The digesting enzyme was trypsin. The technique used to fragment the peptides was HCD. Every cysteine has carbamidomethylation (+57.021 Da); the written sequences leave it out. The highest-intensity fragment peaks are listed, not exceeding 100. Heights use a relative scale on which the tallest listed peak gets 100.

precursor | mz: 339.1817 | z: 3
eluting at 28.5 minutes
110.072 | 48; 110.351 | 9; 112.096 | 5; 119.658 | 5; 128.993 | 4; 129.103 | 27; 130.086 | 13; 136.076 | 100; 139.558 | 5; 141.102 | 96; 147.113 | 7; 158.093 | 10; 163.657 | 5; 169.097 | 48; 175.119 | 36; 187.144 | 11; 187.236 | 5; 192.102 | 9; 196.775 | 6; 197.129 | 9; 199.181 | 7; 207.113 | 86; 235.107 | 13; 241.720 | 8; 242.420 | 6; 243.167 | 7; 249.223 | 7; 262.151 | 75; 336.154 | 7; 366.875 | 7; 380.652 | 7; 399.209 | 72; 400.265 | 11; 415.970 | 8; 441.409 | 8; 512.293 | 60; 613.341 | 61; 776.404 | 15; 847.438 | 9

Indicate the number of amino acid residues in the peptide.
Residue count: 9.

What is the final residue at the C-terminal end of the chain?
Arginine, R.

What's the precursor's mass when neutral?
1014.523 Da, where the mass equals 3 times (m/z − 1.00728).

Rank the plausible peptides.
APAYTLHSR, 99%

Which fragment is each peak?
110.072 (imm(H)); 136.076 (imm(Y)); 141.102 (a2+); 158.093 (y1-NH3+); 169.097 (b2+); 175.119 (y1+); 207.113 (internal AY-CO); 235.107 (internal AY); 262.151 (y2+); 336.154 (internal AYT); 399.209 (y3+); 512.293 (y4+); 613.341 (y5+); 776.404 (y6+); 847.438 (y7+)

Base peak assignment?
mz=136.076; ion=imm(Y); description=the immonium ion of tyrosine

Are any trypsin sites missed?
The peptide contains none.

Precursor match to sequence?
Calculation gives m/z 339.1822, hence an error of -1.4 ppm.